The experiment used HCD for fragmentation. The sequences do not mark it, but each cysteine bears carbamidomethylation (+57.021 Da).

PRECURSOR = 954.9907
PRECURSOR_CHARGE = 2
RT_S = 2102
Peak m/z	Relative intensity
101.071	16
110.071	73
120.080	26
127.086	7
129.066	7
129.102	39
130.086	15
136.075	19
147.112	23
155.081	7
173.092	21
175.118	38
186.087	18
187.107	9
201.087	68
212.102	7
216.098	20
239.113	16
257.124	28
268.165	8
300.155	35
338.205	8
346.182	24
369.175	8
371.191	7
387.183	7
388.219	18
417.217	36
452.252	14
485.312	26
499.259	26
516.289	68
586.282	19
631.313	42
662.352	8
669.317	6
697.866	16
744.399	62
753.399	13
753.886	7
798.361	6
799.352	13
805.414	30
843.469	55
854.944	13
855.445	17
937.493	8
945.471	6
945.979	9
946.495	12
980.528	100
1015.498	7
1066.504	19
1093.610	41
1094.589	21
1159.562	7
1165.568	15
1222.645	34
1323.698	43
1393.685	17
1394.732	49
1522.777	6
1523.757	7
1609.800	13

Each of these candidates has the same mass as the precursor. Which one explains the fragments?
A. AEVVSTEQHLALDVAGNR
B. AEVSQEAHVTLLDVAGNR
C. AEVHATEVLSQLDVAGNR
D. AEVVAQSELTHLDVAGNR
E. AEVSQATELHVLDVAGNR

E, which is AEVSQATELHVLDVAGNR. How many b and y ions does each candidate match? 13 for A, 17 for B, 13 for C, 13 for D and 25 for E.

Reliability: 0.99
Labelled peaks:
101.071 Imm-Q
110.071 Imm-H
129.066 internal AG
173.092 a2
175.118 y1
187.107 internal VS
201.087 b2
216.098 internal SQ
300.155 b3
346.182 y3
369.175 b4-H2O
387.183 b4
417.217 y4
499.259 y5-NH3
516.289 y5
586.282 b6
631.313 y6
662.352 y12^2
669.317 b7-H2O
697.866 y13^2
744.399 y7
753.399 y14-NH3^2
798.361 b8-H2O
799.352 b8-NH3
805.414 y15^2
843.469 y8
854.944 y16^2
855.445 y16^2 M+1
945.979 parent-H2O^2
980.528 y9
1066.504 b10
1093.610 y10
1165.568 b11
1222.645 y11
1323.698 y12
1393.685 b13
1394.732 y13
1522.777 y14
1609.800 y15